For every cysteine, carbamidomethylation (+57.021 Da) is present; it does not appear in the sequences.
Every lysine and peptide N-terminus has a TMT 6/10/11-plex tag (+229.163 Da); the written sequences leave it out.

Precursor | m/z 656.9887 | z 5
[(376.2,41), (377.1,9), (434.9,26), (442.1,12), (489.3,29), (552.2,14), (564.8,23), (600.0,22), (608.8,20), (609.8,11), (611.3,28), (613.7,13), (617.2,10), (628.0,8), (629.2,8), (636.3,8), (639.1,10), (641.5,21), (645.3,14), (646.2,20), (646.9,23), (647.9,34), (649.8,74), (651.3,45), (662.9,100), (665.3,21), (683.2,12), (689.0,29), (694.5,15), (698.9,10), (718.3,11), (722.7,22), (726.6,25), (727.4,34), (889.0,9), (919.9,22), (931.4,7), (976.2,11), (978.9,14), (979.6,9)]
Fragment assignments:
mz,ion
376.2,y1 +K
489.3,y2 +L
617.2,y3 +Q
434.9,b4²⁺
564.8,b6²⁺ +PY
662.9,b8²⁺ +PV
919.9,b13²⁺
377.1,y1+i
Interpretation: APLKPYPVPTSDNILIQEQTQLK [confident]
PTMs: only the fixed ones; Calculated mass: 3279.9051 Da; Share of listed intensity explained: 30%; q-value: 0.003; Organism: Mus musculus; Stretches of unproven order: A1-K4, P5-Y6, P7-V8, P9-N13, I14-T20

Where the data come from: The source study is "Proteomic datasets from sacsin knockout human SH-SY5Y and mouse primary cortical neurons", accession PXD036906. The sample was obtained from Mus musculus. Digested with trypsin. Ion dissociation was performed by CID. Fragment tolerance: 0.5 m/z.